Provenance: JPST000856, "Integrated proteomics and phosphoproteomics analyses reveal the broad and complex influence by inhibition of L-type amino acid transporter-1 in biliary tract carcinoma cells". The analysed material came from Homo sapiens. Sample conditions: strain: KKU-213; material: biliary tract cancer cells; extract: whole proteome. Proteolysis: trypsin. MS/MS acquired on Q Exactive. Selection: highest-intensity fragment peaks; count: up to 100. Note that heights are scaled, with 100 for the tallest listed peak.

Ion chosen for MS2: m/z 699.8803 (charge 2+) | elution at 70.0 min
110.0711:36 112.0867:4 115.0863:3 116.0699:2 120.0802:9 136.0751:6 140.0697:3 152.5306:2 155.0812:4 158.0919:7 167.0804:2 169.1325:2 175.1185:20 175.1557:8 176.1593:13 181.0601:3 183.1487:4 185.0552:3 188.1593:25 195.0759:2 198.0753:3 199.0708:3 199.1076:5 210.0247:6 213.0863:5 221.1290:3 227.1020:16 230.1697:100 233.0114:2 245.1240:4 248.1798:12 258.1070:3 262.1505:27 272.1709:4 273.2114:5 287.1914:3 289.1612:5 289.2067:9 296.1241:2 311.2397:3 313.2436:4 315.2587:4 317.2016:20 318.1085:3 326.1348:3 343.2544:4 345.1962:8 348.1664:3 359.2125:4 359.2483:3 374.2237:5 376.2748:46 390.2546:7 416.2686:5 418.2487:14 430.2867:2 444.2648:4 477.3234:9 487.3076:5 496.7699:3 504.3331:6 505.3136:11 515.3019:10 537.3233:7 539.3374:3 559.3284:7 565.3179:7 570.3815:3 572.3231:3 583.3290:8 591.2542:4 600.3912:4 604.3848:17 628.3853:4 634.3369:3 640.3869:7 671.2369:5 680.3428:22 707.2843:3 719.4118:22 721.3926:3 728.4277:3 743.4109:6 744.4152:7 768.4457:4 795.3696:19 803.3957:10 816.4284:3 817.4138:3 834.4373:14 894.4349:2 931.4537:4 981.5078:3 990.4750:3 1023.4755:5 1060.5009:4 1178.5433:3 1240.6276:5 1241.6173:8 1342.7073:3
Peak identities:
120.0802 → imm F
230.1697 → intact tag
289.2067 → a1
317.2016 → b1
359.2483 → y1-NH3
376.2748 → y1
390.2546 → a2
418.2487 → b2
487.3076 → y2-H2O
505.3136 → y2
537.3233 → a3
565.3179 → b3
604.3848 → y3
680.3428 → b4
719.4118 → y4
795.3696 → b5
816.4284 → y5-H2O
817.4138 → y5-NH3
834.4373 → y5
894.4349 → b6
981.5078 → y6
1023.4755 → b7
Interpretation: (tmt)-STFN(deam)DVEK(tmt)
Probability correct: 0.99
Molecular formula: C56[13C]8H101N11[15N]2O21
Matched intensity: 43%
Bond coverage: 7 of 7
Protein match: Activity-dependent neuroprotector homeobox protein (ADNP, Q9H2P0)
Residues: 519-526
Measured neutral mass: 1397.746 Da
Residues the ladder does not order: none